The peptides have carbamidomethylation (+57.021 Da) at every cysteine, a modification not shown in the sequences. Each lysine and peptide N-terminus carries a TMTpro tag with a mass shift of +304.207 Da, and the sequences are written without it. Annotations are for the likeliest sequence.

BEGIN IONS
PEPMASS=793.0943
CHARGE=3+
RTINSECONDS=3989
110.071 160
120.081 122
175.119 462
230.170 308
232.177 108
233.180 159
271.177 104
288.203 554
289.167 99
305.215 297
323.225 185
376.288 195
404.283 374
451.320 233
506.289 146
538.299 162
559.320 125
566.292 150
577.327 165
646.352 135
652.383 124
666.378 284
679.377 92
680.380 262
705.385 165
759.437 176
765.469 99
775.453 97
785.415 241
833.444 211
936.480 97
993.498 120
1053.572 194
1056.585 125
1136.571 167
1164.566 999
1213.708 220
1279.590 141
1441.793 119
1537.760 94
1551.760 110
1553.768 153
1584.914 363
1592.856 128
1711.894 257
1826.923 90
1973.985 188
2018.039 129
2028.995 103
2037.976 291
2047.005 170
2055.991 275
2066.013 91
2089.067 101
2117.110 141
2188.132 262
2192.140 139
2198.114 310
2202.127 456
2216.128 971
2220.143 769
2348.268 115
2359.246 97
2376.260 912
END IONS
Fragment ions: y1 +R = 175.119, y2 +L = 288.203, y12 = 1279.590, y13 +K = 1711.894, y14 +D = 1826.923, y15 +F = 1973.985, b1 +V = 404.283, b3 +FD = 666.378, y2-NH3 = 271.177, a1 = 376.288, Imm-F = 120.081, intact tag = 305.215
Matches:
1. VFDKESNGTVM(+15.99)GAELR	fairly confident
PTMs: oxidation on M11
Share of listed intensity explained: 21%
Bond coverage: 6 of 15
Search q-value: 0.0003
Order taken from the database: E5-E14

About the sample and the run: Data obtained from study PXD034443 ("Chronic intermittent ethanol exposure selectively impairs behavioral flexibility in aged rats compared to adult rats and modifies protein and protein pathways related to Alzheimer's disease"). Origin (species): Rattus norvegicus. The sample: material: hippocampus; time: aged (70 weeks old at start); tmt mix: ethanol gavage and water gavage rats; fraction: 7. The digest was prepared with trypsin. Spectra were acquired on Q Exactive HF.